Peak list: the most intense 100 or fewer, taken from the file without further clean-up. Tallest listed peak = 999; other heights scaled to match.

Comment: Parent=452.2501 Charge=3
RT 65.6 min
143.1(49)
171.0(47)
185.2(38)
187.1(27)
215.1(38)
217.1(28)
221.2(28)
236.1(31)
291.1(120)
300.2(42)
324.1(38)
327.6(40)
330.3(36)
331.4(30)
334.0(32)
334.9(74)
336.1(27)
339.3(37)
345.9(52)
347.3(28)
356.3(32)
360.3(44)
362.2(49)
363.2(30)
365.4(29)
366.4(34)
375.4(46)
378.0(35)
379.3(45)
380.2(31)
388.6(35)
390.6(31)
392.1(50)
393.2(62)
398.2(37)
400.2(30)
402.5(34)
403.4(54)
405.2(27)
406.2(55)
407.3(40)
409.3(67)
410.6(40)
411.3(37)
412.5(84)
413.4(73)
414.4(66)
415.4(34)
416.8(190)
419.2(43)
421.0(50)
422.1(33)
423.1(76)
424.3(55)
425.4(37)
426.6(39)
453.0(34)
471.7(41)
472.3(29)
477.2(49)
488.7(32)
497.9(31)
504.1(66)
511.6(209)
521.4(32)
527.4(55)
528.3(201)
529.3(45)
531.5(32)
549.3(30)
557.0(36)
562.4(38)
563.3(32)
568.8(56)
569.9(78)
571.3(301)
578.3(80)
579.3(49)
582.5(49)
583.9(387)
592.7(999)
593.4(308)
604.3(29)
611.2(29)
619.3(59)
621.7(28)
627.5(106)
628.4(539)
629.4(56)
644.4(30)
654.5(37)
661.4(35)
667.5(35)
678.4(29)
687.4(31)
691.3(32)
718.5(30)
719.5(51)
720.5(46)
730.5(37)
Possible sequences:
  VAELDK(+8.01)ITYER(+10.01) (99%)
Molecular formula: C47[13C]12H97N9[15N]6O20
Error: +1.9 ppm
Explained intensity: 31%
From protein: Structural maintenance of chromosomes protein 4 (SMC4, Q9NTJ3)
Location: 1107-1117
Observed mass: 1353.728 Da
Annotation:
- y9++, 592.7
- y10++, 628.4
- y9-H2O++, 583.9
- b5 or y8++, 528.3
- b3, 300.2
- y1, 185.2

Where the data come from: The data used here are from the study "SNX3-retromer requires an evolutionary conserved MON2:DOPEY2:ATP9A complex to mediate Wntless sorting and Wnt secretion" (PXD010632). Sampled organism(s): Homo sapiens. Sample details: strain: RPE-1; material: cell lysate; extract: GFP nanotrap immunoprecipitation; silac channels: GFP (light), GFP-SNX3 (medium), GFP-SNX12 (heavy). Proteolysis: trypsin. Precursors were fragmented using CID; instrument: LTQ Orbitrap Velos. Expect fragment mass errors of up to 0.5 m/z.